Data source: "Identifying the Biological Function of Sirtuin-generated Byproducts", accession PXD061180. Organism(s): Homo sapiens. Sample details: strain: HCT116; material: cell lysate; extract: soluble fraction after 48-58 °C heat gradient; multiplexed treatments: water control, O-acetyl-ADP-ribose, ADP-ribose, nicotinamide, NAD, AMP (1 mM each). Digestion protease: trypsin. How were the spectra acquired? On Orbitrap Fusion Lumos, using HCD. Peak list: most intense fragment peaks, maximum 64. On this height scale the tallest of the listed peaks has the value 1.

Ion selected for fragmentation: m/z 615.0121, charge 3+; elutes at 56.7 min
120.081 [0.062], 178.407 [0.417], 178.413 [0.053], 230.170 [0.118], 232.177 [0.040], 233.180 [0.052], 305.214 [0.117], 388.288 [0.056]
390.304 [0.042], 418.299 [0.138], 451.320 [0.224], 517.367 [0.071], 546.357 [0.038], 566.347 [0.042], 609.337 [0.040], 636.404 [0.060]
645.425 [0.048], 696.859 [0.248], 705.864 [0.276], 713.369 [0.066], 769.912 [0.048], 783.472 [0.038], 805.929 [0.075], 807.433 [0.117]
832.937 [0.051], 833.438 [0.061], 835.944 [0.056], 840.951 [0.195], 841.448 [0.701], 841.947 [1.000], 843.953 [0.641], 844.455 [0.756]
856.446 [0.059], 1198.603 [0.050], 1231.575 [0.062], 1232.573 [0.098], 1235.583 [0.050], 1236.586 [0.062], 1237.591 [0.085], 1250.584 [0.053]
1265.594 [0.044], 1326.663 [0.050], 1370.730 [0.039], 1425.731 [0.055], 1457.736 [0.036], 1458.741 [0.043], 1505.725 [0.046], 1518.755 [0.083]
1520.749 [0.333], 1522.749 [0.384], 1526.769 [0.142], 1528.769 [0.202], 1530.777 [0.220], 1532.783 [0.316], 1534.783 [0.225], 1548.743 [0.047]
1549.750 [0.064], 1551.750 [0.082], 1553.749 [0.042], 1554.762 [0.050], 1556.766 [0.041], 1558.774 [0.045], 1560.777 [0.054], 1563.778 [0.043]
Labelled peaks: none
Proposed sequence: no peptide assigned
Precursor neutral mass: 1842.014 Da